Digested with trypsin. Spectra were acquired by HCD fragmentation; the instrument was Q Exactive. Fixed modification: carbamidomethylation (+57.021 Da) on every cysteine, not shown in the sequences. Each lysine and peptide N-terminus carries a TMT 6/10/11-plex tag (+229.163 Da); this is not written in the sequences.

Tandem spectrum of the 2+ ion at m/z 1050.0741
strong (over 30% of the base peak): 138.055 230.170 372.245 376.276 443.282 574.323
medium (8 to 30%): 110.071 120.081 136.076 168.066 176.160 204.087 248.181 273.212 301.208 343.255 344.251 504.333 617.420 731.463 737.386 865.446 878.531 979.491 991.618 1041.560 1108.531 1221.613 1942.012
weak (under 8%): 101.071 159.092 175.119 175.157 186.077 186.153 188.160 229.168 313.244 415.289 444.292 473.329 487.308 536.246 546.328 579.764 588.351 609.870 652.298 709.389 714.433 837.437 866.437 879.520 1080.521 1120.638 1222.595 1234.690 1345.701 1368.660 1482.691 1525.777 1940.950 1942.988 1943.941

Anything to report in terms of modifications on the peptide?
Nope.

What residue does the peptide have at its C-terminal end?
K, that is, lysine.

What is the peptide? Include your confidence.
1. AAAMYQNELFNLQK [99%]

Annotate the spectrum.
101.071 Q immonium | 120.081 F immonium | 136.076 Y immonium | 230.170 intact tag | 273.212 a(1) | 301.208 b(1) | 344.251 a(2) | 372.245 b(2) | 376.276 y(1) | 415.289 a(3) | 443.282 b(3) | 487.308 y(2)-NH3 | 504.333 y(2) | 546.328 a(4) | 574.323 b(4) | 617.420 y(3) | 709.389 a(5) | 714.433 y(4)-NH3 | 731.463 y(4) | 737.386 b(5) | 865.446 b(6) | 878.531 y(5) | 979.491 b(7) | 991.618 y(6) | 1041.560 parent-NH3 2+ | 1108.531 b(8) | 1221.613 b(9) | 1234.690 y(8)

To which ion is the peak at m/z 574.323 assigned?
Peak m/z 574.323 -> b(4): the first 4 residues (AAAM), charge 1+.